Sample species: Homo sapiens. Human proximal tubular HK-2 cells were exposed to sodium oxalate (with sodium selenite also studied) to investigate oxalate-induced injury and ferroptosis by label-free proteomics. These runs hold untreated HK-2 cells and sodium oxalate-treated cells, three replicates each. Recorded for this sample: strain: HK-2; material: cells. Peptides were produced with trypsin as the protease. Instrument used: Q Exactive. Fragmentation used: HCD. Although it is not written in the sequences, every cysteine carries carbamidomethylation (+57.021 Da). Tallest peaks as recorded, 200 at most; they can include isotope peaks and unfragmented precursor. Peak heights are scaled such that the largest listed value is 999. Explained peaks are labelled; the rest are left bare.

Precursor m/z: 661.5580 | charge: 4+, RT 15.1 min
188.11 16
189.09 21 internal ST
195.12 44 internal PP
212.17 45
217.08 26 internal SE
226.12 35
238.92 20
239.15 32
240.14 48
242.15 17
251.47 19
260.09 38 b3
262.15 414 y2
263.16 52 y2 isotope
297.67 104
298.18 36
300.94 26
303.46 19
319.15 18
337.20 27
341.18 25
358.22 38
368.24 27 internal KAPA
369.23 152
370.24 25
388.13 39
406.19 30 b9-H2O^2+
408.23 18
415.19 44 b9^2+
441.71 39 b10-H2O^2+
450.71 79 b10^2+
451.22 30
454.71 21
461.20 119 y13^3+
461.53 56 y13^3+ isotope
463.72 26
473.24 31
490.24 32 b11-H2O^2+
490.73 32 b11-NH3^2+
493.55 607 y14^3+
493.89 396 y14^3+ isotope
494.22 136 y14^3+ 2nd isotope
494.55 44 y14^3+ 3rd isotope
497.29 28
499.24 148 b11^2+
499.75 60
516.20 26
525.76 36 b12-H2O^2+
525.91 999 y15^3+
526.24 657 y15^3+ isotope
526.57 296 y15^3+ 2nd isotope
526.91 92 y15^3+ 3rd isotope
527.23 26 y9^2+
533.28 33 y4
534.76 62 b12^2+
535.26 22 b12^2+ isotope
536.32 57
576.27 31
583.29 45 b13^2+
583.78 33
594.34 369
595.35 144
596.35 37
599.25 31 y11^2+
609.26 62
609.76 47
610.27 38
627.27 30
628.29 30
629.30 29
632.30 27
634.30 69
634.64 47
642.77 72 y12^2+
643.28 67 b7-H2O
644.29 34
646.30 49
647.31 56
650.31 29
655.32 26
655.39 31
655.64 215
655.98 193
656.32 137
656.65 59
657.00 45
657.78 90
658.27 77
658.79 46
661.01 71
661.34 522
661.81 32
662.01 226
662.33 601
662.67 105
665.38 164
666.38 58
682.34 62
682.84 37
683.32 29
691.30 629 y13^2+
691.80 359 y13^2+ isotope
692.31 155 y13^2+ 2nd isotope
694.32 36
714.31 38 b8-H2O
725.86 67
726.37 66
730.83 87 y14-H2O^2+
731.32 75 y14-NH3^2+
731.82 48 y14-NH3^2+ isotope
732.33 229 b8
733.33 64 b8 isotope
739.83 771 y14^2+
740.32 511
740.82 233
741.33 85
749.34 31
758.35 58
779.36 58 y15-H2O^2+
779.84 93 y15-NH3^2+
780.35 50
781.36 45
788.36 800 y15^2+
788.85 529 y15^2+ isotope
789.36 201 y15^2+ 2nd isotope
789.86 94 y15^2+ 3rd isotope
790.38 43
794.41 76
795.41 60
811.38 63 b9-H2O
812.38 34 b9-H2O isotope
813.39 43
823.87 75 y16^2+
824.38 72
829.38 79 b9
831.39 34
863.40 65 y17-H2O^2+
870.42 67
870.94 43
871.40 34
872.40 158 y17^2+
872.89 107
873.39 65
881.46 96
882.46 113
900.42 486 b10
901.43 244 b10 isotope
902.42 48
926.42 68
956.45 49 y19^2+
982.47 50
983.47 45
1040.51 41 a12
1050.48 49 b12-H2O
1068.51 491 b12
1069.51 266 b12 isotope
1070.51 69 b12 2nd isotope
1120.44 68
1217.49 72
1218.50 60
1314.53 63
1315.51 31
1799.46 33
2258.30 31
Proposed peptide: SGDGSEKAPAPAPPPSGSTSCGDRDSR, probability 90%
PTMs: only the fixed ones
Molecular formula: C104H167N35O44S
Explained intensity: 60%
Cleavages seen: 13 of 26
Protein match: Splicing factor, arginine/serine-rich 19 (SCAF1, Q9H7N4)
Residues: 655-681
Taxon: Homo sapiens
Measured neutral mass: 2642.203 Da
Order not shown by the fragments: S1-D3, G4-A8, G17-S18, T19-D23, R24-D25, S26-R27